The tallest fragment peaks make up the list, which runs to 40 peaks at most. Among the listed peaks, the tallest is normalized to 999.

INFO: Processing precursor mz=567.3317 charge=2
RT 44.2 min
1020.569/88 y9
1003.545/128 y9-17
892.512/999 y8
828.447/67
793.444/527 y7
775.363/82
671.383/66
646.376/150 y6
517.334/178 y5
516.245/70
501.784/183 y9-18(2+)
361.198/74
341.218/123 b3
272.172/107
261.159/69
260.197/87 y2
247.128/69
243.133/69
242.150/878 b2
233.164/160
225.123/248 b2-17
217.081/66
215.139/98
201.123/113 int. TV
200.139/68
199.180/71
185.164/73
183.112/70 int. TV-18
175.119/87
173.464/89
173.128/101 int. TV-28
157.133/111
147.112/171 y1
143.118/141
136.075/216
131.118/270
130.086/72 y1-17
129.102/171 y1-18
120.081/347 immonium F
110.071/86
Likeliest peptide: IQVFEGTVLK
Match probability: 99%
PTMs: none; Cleavages seen: 7 of 9; Neutral mass: 1132.649 Da; Stretches of unproven order: G6-V8

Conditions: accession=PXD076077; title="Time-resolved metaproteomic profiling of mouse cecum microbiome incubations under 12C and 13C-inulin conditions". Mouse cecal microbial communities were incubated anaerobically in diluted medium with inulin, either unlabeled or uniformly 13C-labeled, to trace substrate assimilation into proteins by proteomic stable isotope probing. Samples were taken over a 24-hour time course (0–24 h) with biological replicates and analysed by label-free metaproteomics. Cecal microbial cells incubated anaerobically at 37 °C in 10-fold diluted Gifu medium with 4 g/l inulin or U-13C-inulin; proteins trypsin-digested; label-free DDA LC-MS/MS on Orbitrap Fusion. The protease used was trypsin. Instrument: Orbitrap Fusion (fragmentation by HCD).